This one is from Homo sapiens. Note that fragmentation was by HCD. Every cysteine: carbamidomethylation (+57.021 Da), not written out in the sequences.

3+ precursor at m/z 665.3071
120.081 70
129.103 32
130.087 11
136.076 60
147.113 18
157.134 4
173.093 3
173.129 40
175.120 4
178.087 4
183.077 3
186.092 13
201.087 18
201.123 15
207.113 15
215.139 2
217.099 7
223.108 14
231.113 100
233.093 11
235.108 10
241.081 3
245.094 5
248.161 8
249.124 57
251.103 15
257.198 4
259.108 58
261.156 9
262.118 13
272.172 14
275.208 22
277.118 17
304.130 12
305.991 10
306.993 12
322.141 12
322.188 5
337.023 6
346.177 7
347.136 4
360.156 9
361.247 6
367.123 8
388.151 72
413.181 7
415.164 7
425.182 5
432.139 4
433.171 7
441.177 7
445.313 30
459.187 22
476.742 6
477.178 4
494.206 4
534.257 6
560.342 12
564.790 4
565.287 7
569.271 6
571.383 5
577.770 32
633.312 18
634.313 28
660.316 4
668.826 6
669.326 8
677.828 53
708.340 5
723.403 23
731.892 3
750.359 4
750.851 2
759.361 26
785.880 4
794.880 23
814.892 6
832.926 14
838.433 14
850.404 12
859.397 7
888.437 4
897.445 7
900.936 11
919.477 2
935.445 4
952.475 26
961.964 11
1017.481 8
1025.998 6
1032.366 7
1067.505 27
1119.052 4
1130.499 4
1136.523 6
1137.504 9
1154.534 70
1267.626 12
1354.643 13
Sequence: EFEAYSLSDNDYDGIKK (almost certain, 99%)
Error: +2.1 ppm
Cleavages seen: 14 of 16
Protein match: BRCA2 and CDKN1A-interacting protein (BCCIP, Q9P287)
Location: 60-76
Protein's organism: Homo sapiens
Stretches of unproven order: E1-F2, G14-I15
Peaks accounted for:
m/z 120.081: Imm-F
m/z 129.103: y(1)-H2O
m/z 130.087: y(1)-NH3
m/z 136.076: Imm-Y
m/z 147.113: y(1)
m/z 173.093: internal-EA-CO
m/z 173.129: internal-SL-CO
m/z 183.077: internal-EA-H2O
m/z 201.087: internal-EA
m/z 201.123: internal-SL
m/z 207.113: internal-AY-CO
m/z 223.108: internal-YS-CO
m/z 233.093: internal-YS-H2O
m/z 235.108: internal-AY
m/z 249.124: a(2)
m/z 251.103: internal-YS
m/z 257.198: y(2)-H2O
m/z 259.108: b(2)-H2O
m/z 275.208: y(2)
m/z 277.118: b(2)
m/z 304.130: internal-AYS-H2O
m/z 322.141: internal-AYS
m/z 388.151: b(3)-H2O
m/z 432.139: internal-SDND
m/z 445.313: y(4)
m/z 459.187: b(4)-H2O
m/z 476.742: y(8)²⁺
m/z 534.257: y(9)²⁺
m/z 560.342: y(5)
m/z 577.770: y(10)²⁺
m/z 634.313: y(11)²⁺
m/z 668.826: y(12)-H2O²⁺
m/z 669.326: y(12)-H2O²⁺ M+1
m/z 677.828: y(12)²⁺
m/z 723.403: y(6)
m/z 750.359: y(13)-H2O²⁺
m/z 750.851: y(13)-NH3²⁺
m/z 759.361: y(13)²⁺
m/z 785.880: y(14)-H2O²⁺
m/z 794.880: y(14)²⁺
m/z 838.433: y(7)
m/z 850.404: y(15)-H2O²⁺
m/z 859.397: y(15)²⁺
m/z 935.445: y(8)-NH3
m/z 952.475: y(8)
m/z 1067.505: y(9)
m/z 1136.523: y(10)-H2O
m/z 1137.504: y(10)-NH3
m/z 1154.534: y(10)
m/z 1267.626: y(11)
m/z 1354.643: y(12)